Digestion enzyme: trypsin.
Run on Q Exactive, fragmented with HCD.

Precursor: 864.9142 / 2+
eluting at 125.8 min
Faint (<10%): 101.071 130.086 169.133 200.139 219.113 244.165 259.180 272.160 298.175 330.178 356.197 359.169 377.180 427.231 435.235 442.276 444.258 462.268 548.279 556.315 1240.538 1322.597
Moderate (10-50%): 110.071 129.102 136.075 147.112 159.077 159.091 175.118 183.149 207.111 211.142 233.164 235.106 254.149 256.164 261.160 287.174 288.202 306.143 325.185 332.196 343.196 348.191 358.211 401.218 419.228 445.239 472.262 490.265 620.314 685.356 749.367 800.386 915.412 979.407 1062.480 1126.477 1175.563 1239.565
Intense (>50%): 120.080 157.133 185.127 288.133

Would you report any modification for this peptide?
Yes, report oxidation on M13.

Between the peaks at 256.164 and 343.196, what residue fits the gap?
Difference 87.032, in line with serine (S) (residue mass 87.032).

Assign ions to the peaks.
- y1+, 175.118
- y2+, 288.202
- y3+, 435.235
- y5+, 620.314
- y8+, 979.407
- y9+, 1126.477
- y10+, 1239.565
- b2+, 185.127
- b3+, 256.164
- b4+, 343.196
- b5+, 490.265
- y4-CH4SO+, 442.276
- y5-CH4SO+, 556.315
- y6-CH4SO+, 685.356
- y7-CH4SO+, 800.386
- y8-CH4SO+, 915.412
- y9-CH4SO+, 1062.480
- y10-CH4SO+, 1175.563
- b4-H2O+, 325.185
- a2+, 157.133
- a5+, 462.268
- internal-AS, 159.077
- internal-SF-CO, 207.111
- internal-FL-CO, 233.164
- internal-SF, 235.106
- internal-LAS-H2O, 254.149
- internal-FL, 261.160
- internal-LAS, 272.160
- internal-ASF-H2O, 288.133
- internal-ASF, 306.143
- internal-SFL-H2O, 330.178
- internal-SFL, 348.191
- internal-LASF, 419.228
- immonium F, 120.080

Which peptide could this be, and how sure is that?
1. ALASFLFDDENAM[+15.9949]IR, very high, 99%

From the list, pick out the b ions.
b2, b3, b4 and b5.

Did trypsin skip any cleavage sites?
No.